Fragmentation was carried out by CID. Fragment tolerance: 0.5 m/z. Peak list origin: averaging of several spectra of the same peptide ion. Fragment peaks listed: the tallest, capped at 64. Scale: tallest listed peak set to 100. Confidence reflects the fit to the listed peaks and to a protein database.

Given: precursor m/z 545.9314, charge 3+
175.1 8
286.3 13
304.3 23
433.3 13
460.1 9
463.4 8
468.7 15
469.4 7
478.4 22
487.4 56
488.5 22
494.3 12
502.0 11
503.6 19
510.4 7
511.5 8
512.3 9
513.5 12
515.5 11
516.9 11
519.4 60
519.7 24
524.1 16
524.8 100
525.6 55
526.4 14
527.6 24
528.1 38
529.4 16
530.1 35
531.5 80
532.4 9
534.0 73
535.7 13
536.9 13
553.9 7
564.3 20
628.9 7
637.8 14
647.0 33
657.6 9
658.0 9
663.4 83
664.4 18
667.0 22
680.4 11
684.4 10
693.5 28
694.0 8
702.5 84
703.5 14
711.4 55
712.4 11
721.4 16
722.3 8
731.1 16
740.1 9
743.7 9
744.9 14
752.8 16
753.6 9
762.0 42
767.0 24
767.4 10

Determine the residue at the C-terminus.
R, that is, arginine.

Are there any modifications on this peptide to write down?
The answer is yes: oxidation on M10.

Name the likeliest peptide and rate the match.
LTEWTNPNTM(ox)EKR, probability 0.99

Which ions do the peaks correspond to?
175.1: y1, 512.3: b4-H2O, 529.4: b9^2, 530.1: b4, 553.9: y9^2, 647.0: y10^2, 680.4: y5, 711.4: y11^2, 762.0: y12^2

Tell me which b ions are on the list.
b4 and b9.